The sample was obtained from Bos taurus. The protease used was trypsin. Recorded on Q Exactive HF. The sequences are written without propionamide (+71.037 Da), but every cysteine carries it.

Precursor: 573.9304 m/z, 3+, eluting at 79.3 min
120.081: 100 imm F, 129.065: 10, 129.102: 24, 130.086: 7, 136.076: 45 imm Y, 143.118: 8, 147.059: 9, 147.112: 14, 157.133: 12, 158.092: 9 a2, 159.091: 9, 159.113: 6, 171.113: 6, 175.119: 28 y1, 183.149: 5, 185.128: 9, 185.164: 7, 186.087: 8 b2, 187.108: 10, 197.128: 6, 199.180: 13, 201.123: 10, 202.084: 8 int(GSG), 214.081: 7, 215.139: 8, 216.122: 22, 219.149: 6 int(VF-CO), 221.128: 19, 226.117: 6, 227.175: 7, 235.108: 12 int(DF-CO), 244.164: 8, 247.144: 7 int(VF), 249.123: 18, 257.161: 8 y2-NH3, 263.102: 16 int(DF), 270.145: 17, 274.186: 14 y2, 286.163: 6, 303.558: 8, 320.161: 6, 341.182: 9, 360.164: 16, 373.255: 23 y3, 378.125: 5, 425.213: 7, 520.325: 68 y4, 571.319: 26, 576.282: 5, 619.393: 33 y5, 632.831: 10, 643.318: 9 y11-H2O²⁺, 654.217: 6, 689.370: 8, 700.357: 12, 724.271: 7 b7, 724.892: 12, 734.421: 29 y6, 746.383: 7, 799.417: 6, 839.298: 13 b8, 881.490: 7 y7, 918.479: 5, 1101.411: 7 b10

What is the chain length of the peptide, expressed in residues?
The peptide has 15 residues.

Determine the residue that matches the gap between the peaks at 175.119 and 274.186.
Gap 99.067: valine (V), residue mass 99.068.

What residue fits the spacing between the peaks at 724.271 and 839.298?
The gap comes to 115.027. The residue that fits is aspartate (D), residue mass 115.027.

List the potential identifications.
* NACGSGYDFDVFVVR, 99%

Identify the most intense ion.
It is imm F at m/z 120.081: the immonium ion of phenylalanine.

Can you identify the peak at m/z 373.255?
The identity of the m/z 373.255 peak is y3: the last 3 residues (VVR), charge 1+.

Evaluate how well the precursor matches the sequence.
Since the calculated m/z is 573.9314, the error works out to -1.7 ppm.

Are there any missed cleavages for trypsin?
No.